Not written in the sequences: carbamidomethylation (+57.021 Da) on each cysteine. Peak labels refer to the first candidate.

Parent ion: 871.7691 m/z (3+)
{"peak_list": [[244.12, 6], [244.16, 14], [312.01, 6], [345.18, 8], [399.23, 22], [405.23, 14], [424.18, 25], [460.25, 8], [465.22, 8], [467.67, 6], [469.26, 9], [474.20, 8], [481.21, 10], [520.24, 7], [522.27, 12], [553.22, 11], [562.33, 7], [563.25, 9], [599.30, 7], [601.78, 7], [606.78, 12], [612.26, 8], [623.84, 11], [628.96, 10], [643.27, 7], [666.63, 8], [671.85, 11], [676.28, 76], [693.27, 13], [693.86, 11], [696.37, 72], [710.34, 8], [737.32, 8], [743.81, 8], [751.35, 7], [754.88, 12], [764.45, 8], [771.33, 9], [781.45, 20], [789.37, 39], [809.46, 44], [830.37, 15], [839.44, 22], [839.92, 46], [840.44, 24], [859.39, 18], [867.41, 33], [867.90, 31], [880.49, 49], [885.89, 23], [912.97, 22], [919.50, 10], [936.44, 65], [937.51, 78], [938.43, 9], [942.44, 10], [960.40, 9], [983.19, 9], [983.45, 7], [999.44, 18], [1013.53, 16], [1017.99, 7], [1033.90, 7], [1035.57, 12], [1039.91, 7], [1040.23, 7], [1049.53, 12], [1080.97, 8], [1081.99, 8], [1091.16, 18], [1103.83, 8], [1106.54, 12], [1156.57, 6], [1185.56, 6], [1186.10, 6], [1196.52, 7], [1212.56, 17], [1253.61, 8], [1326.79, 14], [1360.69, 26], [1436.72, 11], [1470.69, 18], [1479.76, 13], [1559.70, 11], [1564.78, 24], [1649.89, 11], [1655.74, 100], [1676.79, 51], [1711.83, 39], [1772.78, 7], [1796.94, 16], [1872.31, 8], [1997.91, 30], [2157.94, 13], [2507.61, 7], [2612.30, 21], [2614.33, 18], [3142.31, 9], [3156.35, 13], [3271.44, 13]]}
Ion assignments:
ion	m/z
y2 +PK	244.16
y6	676.28
y7 +L	789.37
y8 +F	936.44
y9 +L	1049.53
y10 +G	1106.54
y11 +F	1253.61
y15	1676.79
y16++ +G	867.41
b3 +ERI	399.23
b6 +PEA	696.37
b7 +L	809.46
b7++	405.23
b8 +A	880.49
b9 +G	937.51
b9++	469.26
b13	1360.69
b15 +FG	1564.78
b16++ +L	839.44
b17++ +F	912.97
b22++	1185.56
y15-NH3++	830.37
b9-H2O	919.50
b9-H2O++	460.25
b13-H2O++	671.85
int. PPND	424.18
int. PNDF	474.20
Rank 1: ERIPEALAGPPNDFGLFLSDDDPK (99%)
Modified residues: none
Chemical formula: C117H177N29O39
Calculated monoisotopic mass: 2612.2758 Da
Precursor error: +3.7 ppm
Share of listed intensity explained: 44%
Cleavages seen: 12 of 23
Measured neutral mass: 2612.285 Da
Order not fixed by the main ion series: E1-I3, P4-A6, P10-D13, S19-D22, P23-K24

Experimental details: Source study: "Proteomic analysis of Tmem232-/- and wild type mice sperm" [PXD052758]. Derived from Mus musculus. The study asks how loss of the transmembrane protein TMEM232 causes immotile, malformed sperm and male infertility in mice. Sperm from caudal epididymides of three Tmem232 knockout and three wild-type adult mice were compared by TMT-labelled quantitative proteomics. Recorded for this sample: material: sperm from caudal epididymis; time: 8 weeks old; multiplexed genotypes: Tmem232 knockout and wild type. Proteins were proteolysed with trypsin. Instrument: timsTOF Pro. The peak lists were processed by MaxQuant, which moves fragments of known charge to their 1+ m/z.